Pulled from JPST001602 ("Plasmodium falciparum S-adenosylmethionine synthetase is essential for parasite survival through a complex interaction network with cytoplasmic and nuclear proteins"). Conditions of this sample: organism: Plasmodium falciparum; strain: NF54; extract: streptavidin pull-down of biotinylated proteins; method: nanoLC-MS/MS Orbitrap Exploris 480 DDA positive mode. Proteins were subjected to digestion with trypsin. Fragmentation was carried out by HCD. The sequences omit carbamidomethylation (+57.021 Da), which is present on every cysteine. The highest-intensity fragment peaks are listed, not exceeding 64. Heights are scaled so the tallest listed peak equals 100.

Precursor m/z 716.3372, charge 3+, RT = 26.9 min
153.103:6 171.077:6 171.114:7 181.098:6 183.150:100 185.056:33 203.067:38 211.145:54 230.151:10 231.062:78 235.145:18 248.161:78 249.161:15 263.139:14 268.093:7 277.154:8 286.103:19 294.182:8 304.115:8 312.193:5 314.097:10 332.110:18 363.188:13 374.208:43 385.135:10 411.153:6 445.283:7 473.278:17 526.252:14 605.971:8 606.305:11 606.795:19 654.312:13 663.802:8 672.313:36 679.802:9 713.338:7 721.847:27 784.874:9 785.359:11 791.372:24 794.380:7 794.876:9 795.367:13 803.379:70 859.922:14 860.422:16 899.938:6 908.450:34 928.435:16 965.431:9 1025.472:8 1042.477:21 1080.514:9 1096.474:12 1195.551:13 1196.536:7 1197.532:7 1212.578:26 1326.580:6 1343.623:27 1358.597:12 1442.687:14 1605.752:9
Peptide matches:
1. DDTPIYVMGINHHQYDTK: confident, 99%
Monoisotopic mass: 2145.9790 Da
Mass error: +5.0 ppm
Intensity explained: 83%
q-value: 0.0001
Identified fragments:
mz,ion
183.150,PI-CO internal
231.062,b2
248.161,y2
803.379,y13++
211.145,PI internal
374.208,PIY internal
203.067,a2
672.313,y11++
908.450,y15++
721.847,y12++
1343.623,y11
1212.578,y10
791.372,y6
1042.477,y8
606.795,y10++
235.145,YV-CO internal
332.110,b3
473.278,PIYV internal
860.422,y14++ 13C
928.435,y7
249.161,IY-CO internal
859.922,y14++
526.252,y4
263.139,YV internal
1442.687,y12
1195.551,y10-NH3
363.188,y3
654.312,y5
606.305,y15+++ 13C
314.097,b3-H2O
230.151,y2-H2O
1605.752,y13
794.876,y13-H2O++ 13C
277.154,IY internal
294.182,TPI-H2O internal
663.802,y11-NH3++
605.971,y15+++
304.115,a3
794.380,y13-H2O++
171.114,GI internal
713.338,y12-NH3++
899.938,y15-NH3++
411.153,b4-H2O
312.193,TPI internal